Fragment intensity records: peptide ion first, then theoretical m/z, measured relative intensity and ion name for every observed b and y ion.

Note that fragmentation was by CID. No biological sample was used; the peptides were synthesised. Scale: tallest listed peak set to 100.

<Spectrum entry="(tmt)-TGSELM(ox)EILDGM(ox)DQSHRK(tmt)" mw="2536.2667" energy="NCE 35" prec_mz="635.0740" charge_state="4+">
<masses>335.222 376.276 378.738 401.875 440.217 442.767 475.271 477.912 500.280 515.607 532.377 558.621 573.798 602.309 604.314 607.633 659.822 669.436 688.341 716.364 717.398 721.340 736.359 772.906 837.428 864.433 910.945 993.476 1106.560</masses>
<heights>1 6 4 4 1 8 1 9 1 8 4 5 4 62 14 18 69 3 1 100 40 4 1 19 28 8 3 17 4</heights>
<ann>"y3++" "y1" "y4++" "y8+++" "y9+++" "y5++" "b3" "y10+++" "y6++" "y11+++" "y2" "y12+++" "y7++" "y8++" "b4" "y13+++" "y9++" "y3" "y15+++" "y10++" "b5" "b17+++" "y17+++" "y11++" "y12++" "b6" "y13++" "b7" "b8"</ann>
</Spectrum>

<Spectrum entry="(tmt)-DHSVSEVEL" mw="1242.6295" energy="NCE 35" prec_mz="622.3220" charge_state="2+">
<masses>261.145 334.682 360.213 378.198 442.719 482.256 492.253 556.775 569.288 576.288 668.357 755.389 884.431 983.500</masses>
<heights>1 1 2 2 35 2 39 100 1 2 10 2 7 12</heights>
<ann>"y2" "b4++" "y3" "b5++" "b6++" "b2" "b7++" "b8++" "b3" "y5" "b4" "b5" "b6" "b7"</ann>
</Spectrum>

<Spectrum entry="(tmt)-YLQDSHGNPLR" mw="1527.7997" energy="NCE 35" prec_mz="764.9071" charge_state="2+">
<masses>288.203 385.256 393.234 487.251 499.299 506.318 515.761 556.320 568.794 572.783 621.309 634.376 677.851 693.379 749.403 780.411 836.435 895.438 973.494 1023.497 1030.516 1136.581 1144.558 1354.695</masses>
<heights>1 8 14 1 3 12 1 8 2 16 7 13 7 7 100 94 5 9 6 11 4 15 15 6</heights>
<ann>"y2" "y3" "b1" "b6++" "y4" "b2" "b7++" "y5" "y10++" "b8++" "b9++" "b3" "b10++" "y6" "b4" "y7" "b5" "y8" "b6" "y9" "b7" "y10" "b8" "b10"</ann>
</Spectrum>

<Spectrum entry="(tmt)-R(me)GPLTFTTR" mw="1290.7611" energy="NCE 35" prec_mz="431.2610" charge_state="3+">
<masses>175.119 189.111 200.647 229.158 262.645 276.167 277.684 313.169 334.226 369.711 377.214 384.750 400.287 418.237 446.748 457.308 458.284 508.808 524.283 554.361 559.332 625.330 667.445 738.414 768.493 835.467 892.489 915.561 1016.609</masses>
<heights>45 11 21 32 9 15 16 3 24 7 66 23 9 10 2 3 70 100 76 8 77 62 4 10 4 16 6 2 1</heights>
<ann>"y1" "y3++" "b1++" "b2++" "y4++" "y2" "b3++" "y5++" "b4++" "y6++" "y3" "b5++" "b1" "y7++" "y8++" "b2" "b6++" "b7++" "y4" "b3" "b8++" "y5" "b4" "y6" "b5" "y7" "y8" "b6" "b7"</ann>
</Spectrum>

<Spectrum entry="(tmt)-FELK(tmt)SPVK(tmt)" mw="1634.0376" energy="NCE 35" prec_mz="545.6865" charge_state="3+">
<masses>286.702 376.276 377.239 475.344 488.815 506.281 508.847 532.331 565.389 572.397 580.858 619.365 630.392 659.429 976.623 1016.687 1063.655 1259.776</masses>
<heights>2 59 26 17 62 55 34 66 100 64 3 15 97 53 3 1 2 1</heights>
<ann>"y3++" "y1" "b1" "y2" "b4++" "b2" "y5++" "b5++" "y6++" "y3" "b6++" "b3" "b7++" "y4" "b4" "y5" "b5" "b7"</ann>
</Spectrum>

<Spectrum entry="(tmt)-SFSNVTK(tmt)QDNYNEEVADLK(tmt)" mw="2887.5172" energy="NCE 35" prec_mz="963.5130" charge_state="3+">
<masses>317.202 376.276 464.271 489.360 551.303 604.387 611.863 665.346 675.424 733.406 764.414 774.492 790.428 865.462 871.959 903.535 928.981 993.502 1012.539 1032.578 1058.023 1063.062 1107.558 1143.076 1146.620 1169.618 1200.590 1213.134 1222.720 1257.132 1286.668 1309.684 1350.778 1423.727 1465.805 1538.754</masses>
<heights>3 9 3 41 3 9 8 5 30 100 5 11 16 8 13 7 11 12 5 4 33 6 17 12 9 3 64 5 2 11 6 3 1 23 4 2</heights>
<ann>"b1" "y1" "b2" "y2" "b3" "y3" "b7++" "b4" "y4" "b9++" "b5" "y5" "b10++" "b6" "b11++" "y6" "b12++" "b13++" "y13++" "y7" "b14++" "y14++" "b15++" "b16++" "y8" "y16++" "b17++" "y17++" "b7" "b18++" "y18++" "y9" "b8" "y10" "b9" "y11"</ann>
</Spectrum>

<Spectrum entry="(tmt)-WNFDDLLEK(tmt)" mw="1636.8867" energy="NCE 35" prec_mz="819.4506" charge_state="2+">
<masses>376.276 416.250 505.318 530.292 618.402 677.361 731.486 792.388 846.513 907.415 961.540 1020.499 1108.609 1133.583 1222.652 1262.625</masses>
<heights>30 14 18 14 17 9 94 76 64 100 17 19 18 18 33 33</heights>
<ann>"y1" "b1" "y2" "b2" "y3" "b3" "y4" "b4" "y5" "b5" "y6" "b6" "y7" "b7" "y8" "b8"</ann>
</Spectrum>

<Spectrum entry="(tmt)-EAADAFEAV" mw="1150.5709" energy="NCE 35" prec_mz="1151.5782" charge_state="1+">
<masses>359.213 430.250 501.287 616.314 687.351 834.419 963.462 1034.499</masses>
<heights>6 7 8 79 41 43 100 81</heights>
<ann>"b1" "b2" "b3" "b4" "b5" "b6" "b7" "b8"</ann>
</Spectrum>

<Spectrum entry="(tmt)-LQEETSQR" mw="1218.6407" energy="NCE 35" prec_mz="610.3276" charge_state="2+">
<masses>175.119 246.132 303.178 343.254 375.175 390.210 439.204 471.313 491.257 600.355 620.300 729.398 749.342 830.446 877.401 917.478 1045.536</masses>
<heights>6 3 6 34 5 13 6 29 76 85 38 100 15 45 56 31 49</heights>
<ann>"y1" "y4++" "y2" "b1" "y6++" "y3" "y7++" "b2" "y4" "b3" "y5" "b4" "y6" "b5" "y7" "b6" "b7"</ann>
</Spectrum>

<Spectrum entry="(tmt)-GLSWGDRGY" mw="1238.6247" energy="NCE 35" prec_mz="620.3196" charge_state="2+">
<masses>182.081 239.103 287.192 377.169 395.204 400.276 477.227 487.308 501.272 510.231 529.783 567.252 673.387 730.409 753.331 840.363 845.435 953.448</masses>
<heights>1 3 12 1 67 10 1 35 77 4 9 8 16 14 9 17 100 7</heights>
<ann>"y1" "y2" "b1" "y6++" "y3" "b2" "y8++" "b3" "b7++" "y4" "b8++" "y5" "b4" "b5" "y6" "y7" "b6" "y8"</ann>
</Spectrum>